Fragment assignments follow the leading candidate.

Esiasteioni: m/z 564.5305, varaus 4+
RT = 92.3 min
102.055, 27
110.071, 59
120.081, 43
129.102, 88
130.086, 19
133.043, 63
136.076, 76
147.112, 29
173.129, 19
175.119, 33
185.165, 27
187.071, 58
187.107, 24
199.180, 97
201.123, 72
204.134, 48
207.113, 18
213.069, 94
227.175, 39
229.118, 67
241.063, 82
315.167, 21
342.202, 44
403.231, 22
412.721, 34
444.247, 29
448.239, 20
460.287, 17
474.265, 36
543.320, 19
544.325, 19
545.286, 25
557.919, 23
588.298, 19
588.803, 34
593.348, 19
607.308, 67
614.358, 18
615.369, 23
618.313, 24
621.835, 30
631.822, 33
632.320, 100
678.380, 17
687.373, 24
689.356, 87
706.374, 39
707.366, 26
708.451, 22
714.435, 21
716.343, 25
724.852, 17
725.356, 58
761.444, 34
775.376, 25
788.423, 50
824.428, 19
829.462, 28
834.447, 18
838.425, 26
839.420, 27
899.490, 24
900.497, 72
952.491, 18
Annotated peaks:
110.071: immonium H
120.081: immonium F
129.102: y1-H2O+
130.086: y1-NH3+
133.043: immonium C(cam)
136.076: immonium Y
147.112: y1+
187.107: y2-NH3+
204.134: y2+
315.167: y3-NH3+
403.231: y4+
412.721: y8++
444.247: b4+
448.239: y9++
474.265: y5+
607.308: b5+
621.835: y12++
678.380: a6+
687.373: y7+
689.356: b6-NH3+
706.374: b6+
716.343: b12++
775.376: y14++
824.428: y8+
Shortlist:
1) KSDIYVC[Carbamidomethyl]M[Oxidation]ISFAHNVAAQGK (prob. 75%)
2) KSDIYVC[Carbamidomethyl]MISYAHNVAAQGK (prob. 25%)
More than one sequence is compatible with the scan.

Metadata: The sample comes from Homo sapiens. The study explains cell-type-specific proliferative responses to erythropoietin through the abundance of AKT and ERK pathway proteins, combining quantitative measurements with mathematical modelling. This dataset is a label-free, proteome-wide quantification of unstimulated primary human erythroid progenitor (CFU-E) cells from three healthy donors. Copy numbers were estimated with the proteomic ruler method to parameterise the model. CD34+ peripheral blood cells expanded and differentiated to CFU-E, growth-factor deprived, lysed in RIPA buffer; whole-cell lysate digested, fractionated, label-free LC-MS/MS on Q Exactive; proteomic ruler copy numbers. Conditions of this sample: strain: primary erythroid progenitor (CFU-E) cells; material: whole cell lysate; clinical group: healthy donor; treatment: unstimulated, growth factor deprived; method: label-free LC-MS/MS, Q Exactive. Peptides were generated by digestion with trypsin. Fragmentation was carried out by HCD.